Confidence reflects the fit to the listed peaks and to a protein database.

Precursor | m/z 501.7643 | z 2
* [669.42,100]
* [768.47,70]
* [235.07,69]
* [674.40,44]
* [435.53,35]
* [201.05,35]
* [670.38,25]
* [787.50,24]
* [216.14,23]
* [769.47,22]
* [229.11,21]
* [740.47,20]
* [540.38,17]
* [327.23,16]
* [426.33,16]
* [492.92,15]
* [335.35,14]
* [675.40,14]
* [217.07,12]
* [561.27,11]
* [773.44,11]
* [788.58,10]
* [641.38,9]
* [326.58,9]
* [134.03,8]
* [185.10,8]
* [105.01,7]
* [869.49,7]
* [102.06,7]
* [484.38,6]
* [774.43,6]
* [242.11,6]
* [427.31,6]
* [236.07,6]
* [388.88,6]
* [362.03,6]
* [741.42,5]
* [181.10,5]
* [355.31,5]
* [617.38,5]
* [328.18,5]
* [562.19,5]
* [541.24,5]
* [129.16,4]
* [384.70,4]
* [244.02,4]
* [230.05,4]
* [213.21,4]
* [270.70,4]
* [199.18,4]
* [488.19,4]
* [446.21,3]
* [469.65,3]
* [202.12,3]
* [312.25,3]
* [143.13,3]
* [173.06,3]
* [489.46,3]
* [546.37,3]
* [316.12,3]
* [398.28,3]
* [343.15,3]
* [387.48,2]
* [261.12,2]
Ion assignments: 134.03 = y1, 235.07 = y2, 327.23 = b3, 426.33 = b4, 540.38 = b5, 669.42 = b6, 335.35 = b6^2+, 768.47 = b7, 869.49 = b8, 435.53 = b8^2+, 316.12 = y3-H2O, 129.16 = a1, 398.28 = a4, 641.38 = a6, 740.47 = a7, 492.92 = p-H2O^2+, 427.31 = b4 13C, 541.24 = b5 13C, 670.38 = b6 13C, 769.47 = b7 13C
First choice: RGIVNEVTD - 0.99
Molecular formula: C41H71N13O16
Precursor error: -0.1 ppm
Share of listed intensity explained: 56%
Cleavages seen: 6 of 8
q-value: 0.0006
Protein match: Aspartate carbamoyltransferase catalytic subunit (pyrB, B8I769)
Position in protein: 305-313

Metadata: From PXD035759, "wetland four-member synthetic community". A four-species synthetic wetland community (cellulolytic fermenter, sulfate reducer, hydrogenotrophic and acetoclastic methanogens) was grown on cellulose for 7 days, with or without daily sulfate addition, to study cross-feeding and the response to sulfate intrusion. Sample conditions: organism: Ruminiclostridium cellulolyticum + Desulfovibrio vulgaris + Methanospirillum hungatei + Methanosaeta concilii; strain: H10 + Hildenborough + JF-1 + GP6; material: cells (quad-culture cell pellet); medium: modified VM medium with 10 g/L cellulose. Protease used: trypsin. Note that the data were acquired on LTQ Orbitrap Elite with HCD fragmentation. MS2 resolution: low (0.5 m/z tolerance).